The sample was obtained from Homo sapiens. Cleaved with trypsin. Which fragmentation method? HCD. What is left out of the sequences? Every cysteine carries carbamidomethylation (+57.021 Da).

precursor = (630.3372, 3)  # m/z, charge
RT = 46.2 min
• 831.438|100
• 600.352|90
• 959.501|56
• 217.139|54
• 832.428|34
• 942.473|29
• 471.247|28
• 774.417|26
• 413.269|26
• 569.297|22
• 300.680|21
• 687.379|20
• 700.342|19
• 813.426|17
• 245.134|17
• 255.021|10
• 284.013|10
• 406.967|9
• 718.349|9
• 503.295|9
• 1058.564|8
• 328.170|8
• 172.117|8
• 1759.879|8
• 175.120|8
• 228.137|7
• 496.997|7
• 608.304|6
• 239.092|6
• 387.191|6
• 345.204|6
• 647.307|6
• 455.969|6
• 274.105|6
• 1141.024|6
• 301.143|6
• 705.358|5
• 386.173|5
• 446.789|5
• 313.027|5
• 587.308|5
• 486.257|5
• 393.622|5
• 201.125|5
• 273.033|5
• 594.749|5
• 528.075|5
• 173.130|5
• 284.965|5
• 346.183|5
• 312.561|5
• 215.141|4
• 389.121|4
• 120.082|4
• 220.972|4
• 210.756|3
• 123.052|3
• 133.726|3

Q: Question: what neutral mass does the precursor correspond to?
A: 1887.990 Da, calculated as (m/z − 1.00728) × 3.

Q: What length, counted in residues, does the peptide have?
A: Its length is 19 residues.

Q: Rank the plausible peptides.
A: MITVSDALVQGSSPGLSAR (almost certain, 99%)

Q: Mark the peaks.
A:
175.120 → y1+ +R
503.295 → y5+
600.352 → y6+ +P
300.680 → y6++
687.379 → y7+ +S
774.417 → y8+ +S
959.501 → y10+ +QG
245.134 → b2+ +MI
346.183 → b3+ +T
647.307 → b6+ +VSD
718.349 → b7+ +A
831.438 → b8+ +L
1058.564 → b10+ +VQ
942.473 → y10-NH3+
471.247 → y10-H2O++
328.170 → b3-H2O+
700.342 → b7-H2O+
813.426 → b8-H2O+
217.139 → a2+
173.130 → TV-CO internal
201.125 → TV internal
215.141 → IT internal
228.137 → VQ internal
274.105 → SDA internal
387.191 → SDAL internal

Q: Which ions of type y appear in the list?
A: y1, y5, y6, y7, y8 and y10.